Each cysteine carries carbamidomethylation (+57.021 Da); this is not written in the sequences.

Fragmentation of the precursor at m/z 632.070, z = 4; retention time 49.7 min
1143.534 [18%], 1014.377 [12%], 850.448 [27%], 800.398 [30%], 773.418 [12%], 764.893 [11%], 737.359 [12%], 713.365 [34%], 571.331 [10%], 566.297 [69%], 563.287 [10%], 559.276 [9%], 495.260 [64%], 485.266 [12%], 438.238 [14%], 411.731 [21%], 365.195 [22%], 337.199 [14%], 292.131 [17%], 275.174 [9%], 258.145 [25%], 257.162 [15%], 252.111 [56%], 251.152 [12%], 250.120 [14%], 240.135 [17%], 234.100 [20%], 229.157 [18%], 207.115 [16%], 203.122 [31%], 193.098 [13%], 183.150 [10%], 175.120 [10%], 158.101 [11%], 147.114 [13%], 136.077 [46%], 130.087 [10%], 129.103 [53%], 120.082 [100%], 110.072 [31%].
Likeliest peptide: GGHIKDELFGTVKDDLSFAGYQK
ID confidence: high, 90%
Modifications: none
Molecular formula: C114H173N29O36
Cleavages seen: 13 of 22
From protein: Twinfilin-2 (TWF2, Q6IBS0)
Measured neutral mass: 2524.251 Da
Residues whose order the peaks leave open: G1-H3, K5-E7, G10-K13, D14-L16
Matched peaks: 110.07 [imm(H)], 120.08 [imm(F)], 129.10 [y1-H2O], 130.09 [y1-NH3], 136.08 [imm(Y)], 147.11 [y1], 234.10 [b3-H2O], 251.15 [int HI], 252.11 [b3], 257.16 [y2-H2O], 258.15 [y2-NH3], 275.17 [y2], 292.13 [int YQ], 337.20 [a4], 365.20 [b4], 438.24 [y3], 495.26 [y4], 566.30 [y5], 713.37 [y6], 737.36 [b7], 764.89 [y14^2], 800.40 [y7], 850.45 [b8], 1143.53 [y10]

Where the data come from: Organism(s): Homo sapiens. The fragments were produced by HCD.